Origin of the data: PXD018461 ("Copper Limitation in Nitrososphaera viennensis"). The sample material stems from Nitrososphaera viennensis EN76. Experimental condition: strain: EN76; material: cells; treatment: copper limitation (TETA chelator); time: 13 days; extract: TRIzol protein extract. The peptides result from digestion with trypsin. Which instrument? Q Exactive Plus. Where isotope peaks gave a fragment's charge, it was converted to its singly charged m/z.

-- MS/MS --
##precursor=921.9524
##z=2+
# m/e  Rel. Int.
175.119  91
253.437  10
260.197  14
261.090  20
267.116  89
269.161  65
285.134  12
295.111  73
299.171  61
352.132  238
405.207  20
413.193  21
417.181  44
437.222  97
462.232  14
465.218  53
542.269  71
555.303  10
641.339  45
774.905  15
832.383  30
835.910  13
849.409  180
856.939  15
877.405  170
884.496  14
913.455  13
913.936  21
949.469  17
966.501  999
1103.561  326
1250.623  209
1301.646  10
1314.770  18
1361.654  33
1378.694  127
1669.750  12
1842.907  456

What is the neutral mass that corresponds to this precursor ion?
Applying (m/z − 1.00728) × 2 yields 1841.890 Da.

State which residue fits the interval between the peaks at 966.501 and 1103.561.
Spacing 137.060 -> histidine (H), residue mass 137.059.

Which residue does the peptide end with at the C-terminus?
R = arginine.

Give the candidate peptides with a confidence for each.
MYGIQFHPEVVHTER
Probability: 99%

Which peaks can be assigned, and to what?
mz,ion
175.12,y1+
405.21,y3+
542.27,y4+
641.34,y5+
966.50,y8+
1103.56,y9+
1250.62,y10+
1378.69,y11+
774.91,y13++
295.11,b2+
352.13,b3+
465.22,b4+
877.41,b7+
1301.65,b11+
949.47,y8-NH3+
1361.65,y11-NH3+
267.12,a2+
437.22,a4+
849.41,a7+
1842.91,parent+
285.13,internal-FH
299.17,internal-GIQ
413.19,internal-QFH
462.23,internal-YGIQ